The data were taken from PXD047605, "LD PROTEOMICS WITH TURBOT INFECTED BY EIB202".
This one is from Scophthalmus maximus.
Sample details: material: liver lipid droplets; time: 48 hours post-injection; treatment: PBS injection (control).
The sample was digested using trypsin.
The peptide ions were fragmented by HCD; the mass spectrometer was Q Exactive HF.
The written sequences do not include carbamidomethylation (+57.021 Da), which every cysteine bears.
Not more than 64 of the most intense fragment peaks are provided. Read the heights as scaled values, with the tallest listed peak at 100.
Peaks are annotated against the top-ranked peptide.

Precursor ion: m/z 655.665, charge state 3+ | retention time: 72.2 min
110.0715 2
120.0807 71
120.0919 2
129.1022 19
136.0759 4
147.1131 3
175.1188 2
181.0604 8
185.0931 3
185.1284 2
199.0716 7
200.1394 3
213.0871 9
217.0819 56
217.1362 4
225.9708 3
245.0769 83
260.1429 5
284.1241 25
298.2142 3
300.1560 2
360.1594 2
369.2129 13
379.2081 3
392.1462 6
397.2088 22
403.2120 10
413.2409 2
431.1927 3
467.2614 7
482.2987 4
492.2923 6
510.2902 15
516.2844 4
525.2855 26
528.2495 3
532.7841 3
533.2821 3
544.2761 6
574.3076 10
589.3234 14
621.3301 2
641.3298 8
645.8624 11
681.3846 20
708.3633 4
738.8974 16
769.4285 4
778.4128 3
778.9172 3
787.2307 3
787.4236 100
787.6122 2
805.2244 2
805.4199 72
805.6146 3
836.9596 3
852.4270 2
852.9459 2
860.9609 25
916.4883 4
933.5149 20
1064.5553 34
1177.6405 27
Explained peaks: 175.1188 is y1 | 379.2081 is y3 | 492.2923 is y4 | 621.3301 is y5 | 708.3633 is y6 | 805.4199 is y7 | 403.2120 is y7++ | 933.5149 is y8 | 467.2614 is y8++ | 1064.5553 is y9 | 532.7841 is y9++ | 1177.6405 is y10 | 589.3234 is y10++ | 645.8624 is y11++ | 681.3846 is y12++ | 738.8974 is y13++ | 787.4236 is y14++ | 525.2855 is y14+++ | 860.9609 is y15++ | 574.3076 is y15+++ | 245.0769 is b2 | 392.1462 is b3 | 916.4883 is y8-NH3 | 778.4128 is y14-H2O++ | 778.9172 is y14-NH3++ | 217.0819 is a2 | 185.0931 is internal-PS | 185.1284 is internal-AI | 213.0871 is internal-PD | 260.1429 is internal-MK | 284.1241 is internal-PDA | 298.2142 is internal-AII | 300.1560 is internal-DAI | 397.2088 is internal-PDAI | 413.2409 is internal-DAII | 431.1927 is internal-FPDA | 510.2902 is internal-PDAII | 641.3298 is internal-PDAIIM | 120.0807 is F immonium | 533.2821 is y9++ iso1
First choice: DEFPDAIIMKPSEIFGR [confident]
Mods: none
Monoisotopic mass: 1963.9713 Da
Matched intensity: 87%
Backbone bonds with an ion: 14 of 16
Observed mass: 1963.973 Da
Residues the ladder does not order: D1-E2, F15-G16